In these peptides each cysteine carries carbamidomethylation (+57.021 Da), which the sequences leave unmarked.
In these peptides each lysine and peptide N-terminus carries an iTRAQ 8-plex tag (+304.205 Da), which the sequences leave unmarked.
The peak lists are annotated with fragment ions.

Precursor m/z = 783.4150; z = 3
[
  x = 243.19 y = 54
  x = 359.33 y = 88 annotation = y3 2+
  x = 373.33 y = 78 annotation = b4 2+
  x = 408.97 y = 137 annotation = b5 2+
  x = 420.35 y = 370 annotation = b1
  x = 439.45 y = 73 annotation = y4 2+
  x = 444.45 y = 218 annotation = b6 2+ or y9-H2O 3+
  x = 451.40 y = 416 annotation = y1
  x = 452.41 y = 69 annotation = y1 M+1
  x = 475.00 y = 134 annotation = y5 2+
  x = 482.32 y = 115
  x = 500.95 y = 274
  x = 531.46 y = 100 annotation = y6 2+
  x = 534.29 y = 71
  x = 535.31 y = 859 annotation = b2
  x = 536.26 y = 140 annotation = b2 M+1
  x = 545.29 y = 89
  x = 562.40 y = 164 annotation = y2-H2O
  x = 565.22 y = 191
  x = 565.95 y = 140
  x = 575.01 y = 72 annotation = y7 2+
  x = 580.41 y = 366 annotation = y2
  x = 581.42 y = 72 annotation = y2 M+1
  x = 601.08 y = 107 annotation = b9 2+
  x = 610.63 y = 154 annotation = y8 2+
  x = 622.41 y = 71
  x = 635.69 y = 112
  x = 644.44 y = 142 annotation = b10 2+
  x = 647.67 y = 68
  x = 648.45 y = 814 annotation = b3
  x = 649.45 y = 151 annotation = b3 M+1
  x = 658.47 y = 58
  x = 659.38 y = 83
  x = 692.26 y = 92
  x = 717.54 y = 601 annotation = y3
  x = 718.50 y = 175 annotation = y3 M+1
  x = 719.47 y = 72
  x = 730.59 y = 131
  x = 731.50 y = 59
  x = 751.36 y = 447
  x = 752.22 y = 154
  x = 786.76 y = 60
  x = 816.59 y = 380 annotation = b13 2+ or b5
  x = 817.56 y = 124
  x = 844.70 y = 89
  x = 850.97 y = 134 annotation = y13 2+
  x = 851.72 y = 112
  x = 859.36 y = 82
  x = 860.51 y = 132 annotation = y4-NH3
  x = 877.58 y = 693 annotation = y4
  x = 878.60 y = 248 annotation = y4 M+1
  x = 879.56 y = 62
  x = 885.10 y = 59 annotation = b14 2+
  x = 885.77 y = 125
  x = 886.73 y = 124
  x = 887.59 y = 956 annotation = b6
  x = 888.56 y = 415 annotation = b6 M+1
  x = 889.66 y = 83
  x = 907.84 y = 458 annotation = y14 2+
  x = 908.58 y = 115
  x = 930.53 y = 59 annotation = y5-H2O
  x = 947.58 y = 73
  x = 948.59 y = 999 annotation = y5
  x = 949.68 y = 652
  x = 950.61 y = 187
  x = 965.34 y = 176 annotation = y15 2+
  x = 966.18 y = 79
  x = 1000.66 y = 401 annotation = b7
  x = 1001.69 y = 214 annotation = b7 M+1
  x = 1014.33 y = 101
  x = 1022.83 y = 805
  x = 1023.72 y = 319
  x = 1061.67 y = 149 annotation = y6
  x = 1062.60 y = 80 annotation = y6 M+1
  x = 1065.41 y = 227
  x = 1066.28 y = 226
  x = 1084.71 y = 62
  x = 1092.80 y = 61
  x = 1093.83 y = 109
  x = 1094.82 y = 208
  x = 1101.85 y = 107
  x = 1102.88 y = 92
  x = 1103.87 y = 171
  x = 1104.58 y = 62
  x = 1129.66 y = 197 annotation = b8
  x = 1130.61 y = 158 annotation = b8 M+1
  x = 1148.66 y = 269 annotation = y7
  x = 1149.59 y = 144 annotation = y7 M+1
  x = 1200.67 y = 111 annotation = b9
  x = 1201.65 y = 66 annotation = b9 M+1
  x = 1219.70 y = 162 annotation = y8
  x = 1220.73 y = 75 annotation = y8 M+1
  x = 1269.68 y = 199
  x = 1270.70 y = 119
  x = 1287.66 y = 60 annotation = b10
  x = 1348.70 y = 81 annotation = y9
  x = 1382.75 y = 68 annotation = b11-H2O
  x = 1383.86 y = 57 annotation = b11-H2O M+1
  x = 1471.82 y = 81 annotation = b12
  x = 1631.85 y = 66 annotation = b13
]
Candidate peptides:
* DDLPAALEASIACHEK | 0.99
Chemical formula: C87[13C]14H166N26[15N]2O33S
Mass error: -3.0 ppm
Explained intensity: 64%
Bond coverage: 15 of 15
Source protein: Leucine-rich PPR motif-containing protein, mitochondrial (Lrpprc, Q5SGE0)

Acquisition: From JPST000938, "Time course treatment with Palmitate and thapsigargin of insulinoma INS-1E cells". Taxonomy: Rattus rattus. The sample: material: INS-1E insulinoma cells; strain: INS-1E. enzyme=trypsin. The instrument in this experiment was LTQ Orbitrap Velos; ions were fragmented by CID. The fragment scans are low resolution (about ±0.5 m/z).